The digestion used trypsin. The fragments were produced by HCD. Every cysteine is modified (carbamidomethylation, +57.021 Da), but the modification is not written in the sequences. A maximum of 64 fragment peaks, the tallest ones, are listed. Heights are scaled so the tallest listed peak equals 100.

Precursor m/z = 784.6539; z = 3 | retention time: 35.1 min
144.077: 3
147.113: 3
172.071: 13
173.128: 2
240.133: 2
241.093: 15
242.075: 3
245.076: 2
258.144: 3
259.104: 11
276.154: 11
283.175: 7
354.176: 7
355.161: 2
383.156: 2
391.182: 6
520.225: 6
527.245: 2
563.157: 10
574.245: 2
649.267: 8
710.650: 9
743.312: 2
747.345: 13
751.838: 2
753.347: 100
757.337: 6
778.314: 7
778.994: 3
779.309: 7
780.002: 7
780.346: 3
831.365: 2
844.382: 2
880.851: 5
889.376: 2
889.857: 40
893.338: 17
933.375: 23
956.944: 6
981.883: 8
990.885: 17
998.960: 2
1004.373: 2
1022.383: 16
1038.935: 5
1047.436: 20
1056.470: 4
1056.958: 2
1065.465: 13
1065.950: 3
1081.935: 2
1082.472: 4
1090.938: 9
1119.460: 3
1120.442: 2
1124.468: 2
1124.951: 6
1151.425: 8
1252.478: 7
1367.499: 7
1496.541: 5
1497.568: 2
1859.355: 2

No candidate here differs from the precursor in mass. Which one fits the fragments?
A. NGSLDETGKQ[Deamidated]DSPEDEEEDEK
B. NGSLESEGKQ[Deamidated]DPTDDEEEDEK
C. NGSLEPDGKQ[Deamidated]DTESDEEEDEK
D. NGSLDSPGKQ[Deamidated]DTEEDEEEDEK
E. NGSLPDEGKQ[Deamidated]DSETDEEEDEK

Best fit: D

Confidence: confident
Fragment assignments: 147.113 is y1 | 276.154 is y2 | 391.182 is y3 | 520.225 is y4 | 649.267 is y5 | 778.314 is y6 | 893.338 is y7 | 1022.383 is y8 | 1151.425 is y9 | 1252.478 is y10 | 1367.499 is y11 | 1496.541 is y12 | 889.857 is y15(2+) | 933.375 is y16(2+) | 990.885 is y17(2+) | 1047.436 is y18(2+) | 1090.938 is y19(2+) | 1119.460 is y20(2+) | 172.071 is b2 | 259.104 is b3 | 574.245 is b6 | 258.144 is y2-18 | 1004.373 is y8-18 | 880.851 is y15-18(2+) | 981.883 is y17-18(2+) | 1081.935 is y19-18(2+) | 241.093 is b3-18 | 242.075 is b3-17 | 354.176 is b4-18 | 355.161 is b4-17 | 1082.472 is b11-18 | 779.309 is b15-17(2+) | 144.077 is a2 | 245.076 is int. Q[Deamidated]D | 283.175 is int. PGK | 527.245 is int. PGKQ[Deamidated]D